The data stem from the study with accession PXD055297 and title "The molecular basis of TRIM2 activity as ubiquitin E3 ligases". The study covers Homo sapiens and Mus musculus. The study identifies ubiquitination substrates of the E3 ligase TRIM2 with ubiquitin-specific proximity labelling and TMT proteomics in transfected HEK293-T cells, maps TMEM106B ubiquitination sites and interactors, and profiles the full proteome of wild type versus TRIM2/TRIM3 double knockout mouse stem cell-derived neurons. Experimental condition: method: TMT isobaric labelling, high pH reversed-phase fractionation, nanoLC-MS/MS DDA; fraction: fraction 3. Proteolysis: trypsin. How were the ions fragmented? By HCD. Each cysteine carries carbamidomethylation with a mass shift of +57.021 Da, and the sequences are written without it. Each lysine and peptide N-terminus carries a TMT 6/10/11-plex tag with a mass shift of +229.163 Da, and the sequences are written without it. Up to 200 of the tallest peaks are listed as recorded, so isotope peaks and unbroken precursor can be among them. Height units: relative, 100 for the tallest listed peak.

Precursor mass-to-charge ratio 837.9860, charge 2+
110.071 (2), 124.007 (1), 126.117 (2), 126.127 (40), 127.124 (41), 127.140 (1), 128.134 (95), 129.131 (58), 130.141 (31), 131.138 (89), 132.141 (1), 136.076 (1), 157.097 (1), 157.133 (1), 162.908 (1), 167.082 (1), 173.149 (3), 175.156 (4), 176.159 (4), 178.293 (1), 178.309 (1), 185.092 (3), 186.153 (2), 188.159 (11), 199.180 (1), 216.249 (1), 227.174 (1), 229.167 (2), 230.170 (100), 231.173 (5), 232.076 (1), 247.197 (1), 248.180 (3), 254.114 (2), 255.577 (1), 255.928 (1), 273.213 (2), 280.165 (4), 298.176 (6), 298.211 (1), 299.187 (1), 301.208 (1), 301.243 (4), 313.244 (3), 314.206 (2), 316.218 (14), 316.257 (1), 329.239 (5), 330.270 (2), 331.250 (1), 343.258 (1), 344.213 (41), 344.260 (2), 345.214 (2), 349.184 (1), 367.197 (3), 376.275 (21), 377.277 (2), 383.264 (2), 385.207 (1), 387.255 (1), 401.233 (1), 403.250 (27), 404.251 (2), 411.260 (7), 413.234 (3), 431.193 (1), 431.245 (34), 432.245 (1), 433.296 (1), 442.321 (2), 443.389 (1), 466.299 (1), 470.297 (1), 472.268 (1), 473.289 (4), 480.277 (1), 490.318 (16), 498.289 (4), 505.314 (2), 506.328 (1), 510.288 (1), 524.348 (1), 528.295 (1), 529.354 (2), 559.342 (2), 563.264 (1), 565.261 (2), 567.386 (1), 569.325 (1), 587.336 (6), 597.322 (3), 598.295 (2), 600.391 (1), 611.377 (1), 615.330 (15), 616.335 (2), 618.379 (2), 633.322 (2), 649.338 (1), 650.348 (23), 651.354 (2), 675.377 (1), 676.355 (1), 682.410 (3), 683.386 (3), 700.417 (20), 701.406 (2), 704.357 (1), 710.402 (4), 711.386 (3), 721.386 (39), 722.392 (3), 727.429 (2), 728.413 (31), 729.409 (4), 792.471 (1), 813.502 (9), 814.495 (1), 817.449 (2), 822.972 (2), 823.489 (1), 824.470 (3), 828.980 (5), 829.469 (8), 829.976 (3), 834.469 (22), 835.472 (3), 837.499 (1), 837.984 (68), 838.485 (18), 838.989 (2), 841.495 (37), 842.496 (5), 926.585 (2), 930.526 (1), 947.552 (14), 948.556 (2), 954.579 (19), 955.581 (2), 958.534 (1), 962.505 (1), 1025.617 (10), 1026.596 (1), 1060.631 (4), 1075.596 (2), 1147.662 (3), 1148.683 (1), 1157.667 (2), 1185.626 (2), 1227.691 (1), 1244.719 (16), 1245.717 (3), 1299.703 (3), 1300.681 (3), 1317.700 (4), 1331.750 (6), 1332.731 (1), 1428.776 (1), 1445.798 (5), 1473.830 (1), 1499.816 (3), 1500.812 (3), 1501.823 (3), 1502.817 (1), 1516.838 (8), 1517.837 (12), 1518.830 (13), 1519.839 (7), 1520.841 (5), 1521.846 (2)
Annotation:
| m/z | ion |
|---|---|
| 376.275 | y1 +K |
| 490.318 | y2 +N |
| 650.348 | y3 +C |
| 721.386 | y4 +A |
| 834.469 | y5 +I |
| 947.552 | y6 +L |
| 1060.631 | y7 +L |
| 1147.662 | y8 +S |
| 1244.719 | y9 +P |
| 1331.750 | y10 +S |
| 344.213 | b1 +N |
| 431.245 | b2 +S |
| 528.295 | b3 +P |
| 615.330 | b4 +S |
| 728.413 | b5 +L |
| 841.495 | b6 +L |
| 954.579 | b7 +I |
| 1025.617 | b8 +A |
| 473.289 | y2-NH3 |
| 633.322 | y3-NH3 |
| 704.357 | y4-NH3 |
| 817.449 | y5-NH3 |
| 930.526 | y6-NH3 |
| 1227.691 | y9-NH3 |
| 413.234 | b2-H2O |
| 510.288 | b3-H2O |
| 597.322 | b4-H2O |
| 710.402 | b5-H2O |
| 711.386 | b5-NH3 |
| 823.489 | b6-H2O |
| 824.470 | b6-NH3 |
| 316.218 | a1 |
| 403.250 | a2 |
| 587.336 | a4 |
| 700.417 | a5 |
| 813.502 | a6 |
| 926.585 | a7 |
| 828.980 | precursor-H2O²⁺ |
| 829.469 | precursor-NH3²⁺ |
| 837.984 | precursor²⁺ |
| 157.097 | int. SP-CO |
| 167.082 | int. SP-H2O |
| 185.092 | int. SP |
| 199.180 | int. LL-CO |
| 227.174 | int. LL |
| 232.076 | int. AC |
| 280.165 | int. PSL-H2O |
| 298.176 | int. PSL |
| 298.211 | int. LIA |
| 314.206 | int. SLL |
| 385.207 | int. SPSL |
| 411.260 | int. PSLL |
| 230.170 | whole tag |
| 126.117 | tag reporter |
| 126.127 | tag reporter |
| 127.124 | tag reporter |
| 127.140 | tag reporter |
| 128.134 | tag reporter |
| 129.131 | tag reporter |
| 130.141 | tag reporter |
| 131.138 | tag reporter |
| 132.141 | tag reporter+i |
| 231.173 | whole tag+i |
| 345.214 | b1+i |
| 377.277 | y1+i |
| 404.251 | a2+i |
| 432.245 | b2+i |
| 616.335 | b4+i |
| 651.354 | y3+i |
| 722.392 | y4+i |
| 829.976 | precursor-NH3²⁺+i |
| 835.472 | y5+i |
| 838.485 | precursor²⁺+i |
| 838.989 | precursor²⁺+2i |
| 842.496 | b6+i |
| 948.556 | y6+i |
| 955.581 | b7+i |
| 1245.717 | y9+i |
Putative peptide: NSPSLLIACNK
Assignment confidence: very high
Also possible: n/a
Chemical formula: C67[13C]8H129N17[15N]2O21S
Theoretical neutral mass: 1673.9540 Da
Precursor error: +2.0 ppm
Share of listed intensity explained: 83%
Bond coverage: 10 of 10
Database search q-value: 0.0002
Neutral mass: 1673.957 Da